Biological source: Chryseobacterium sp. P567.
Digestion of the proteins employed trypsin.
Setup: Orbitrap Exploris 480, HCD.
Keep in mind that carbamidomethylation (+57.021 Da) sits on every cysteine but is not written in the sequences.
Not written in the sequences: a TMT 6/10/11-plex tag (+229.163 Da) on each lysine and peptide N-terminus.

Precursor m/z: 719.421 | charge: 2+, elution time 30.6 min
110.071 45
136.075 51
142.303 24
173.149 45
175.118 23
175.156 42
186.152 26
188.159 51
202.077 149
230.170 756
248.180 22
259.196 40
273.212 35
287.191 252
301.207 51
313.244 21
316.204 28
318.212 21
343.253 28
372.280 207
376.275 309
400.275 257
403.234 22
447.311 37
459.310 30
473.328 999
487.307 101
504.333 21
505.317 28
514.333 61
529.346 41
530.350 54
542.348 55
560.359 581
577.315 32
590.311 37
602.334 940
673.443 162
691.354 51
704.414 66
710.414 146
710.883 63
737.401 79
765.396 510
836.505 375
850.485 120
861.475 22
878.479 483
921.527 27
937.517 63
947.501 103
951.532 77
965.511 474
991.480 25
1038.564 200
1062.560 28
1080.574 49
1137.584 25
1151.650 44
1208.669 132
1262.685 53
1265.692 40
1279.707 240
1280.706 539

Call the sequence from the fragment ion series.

Taking the precursor at m/z 719.421 with its charge of 2+, we get a neutral mass of 1436.827 Da.

From the C-terminus, the y series, with water plus one proton (19.018) as its origin:
y1 376.275: +357.257 = K(+229.16)
y2 473.328: +97.053 = P
y3 560.359: +87.031 = S
y4 673.443: +113.084 = L/I
y5 836.505: +163.062 = Y
y6 951.532: +115.027 = D
y7 1038.564: +87.032 = S
y8 1151.650: +113.086 = L/I
Remainder from the last y ion to MH+: 286.18 = G with the terminal +229.16

The b series goes from the N-terminus, and its starting value is a proton (1.007):
b1 287.191: +286.184 = G with the terminal +229.16
b2 400.275: +113.084 = L/I
b3 487.307: +87.032 = S
b4 602.334: +115.027 = D
b5 765.396: +163.062 = Y
b6 878.479: +113.083 = L/I
b7 965.511: +87.032 = S
b8 1062.560: +97.049 = P
Delta mass, final b ion to full peptide (MH+ minus water): 357.26 = K(+229.16)

Answer: the peptide is GISDYISPK, with calculated mass 1436.828 Da. The masses do not tell L from I, so that choice is not read from the ladders.

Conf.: 0.99
Fragment ions:
136.075 → imm Y
230.170 → cleaved tag
259.196 → a1+
287.191 → b1+
372.280 → a2+
376.275 → y1+
400.275 → b2+
459.310 → a3+
473.328 → y2+
487.307 → b3+
542.348 → y3-H2O+
560.359 → y3+
602.334 → b4+
673.443 → y4+
710.414 → precursor-H2O++
737.401 → a5+
765.396 → b5+
836.505 → y5+
850.485 → a6+
878.479 → b6+
937.517 → a7+
947.501 → b7-H2O+
951.532 → y6+
965.511 → b7+
1038.564 → y7+
1062.560 → b8+
1151.650 → y8+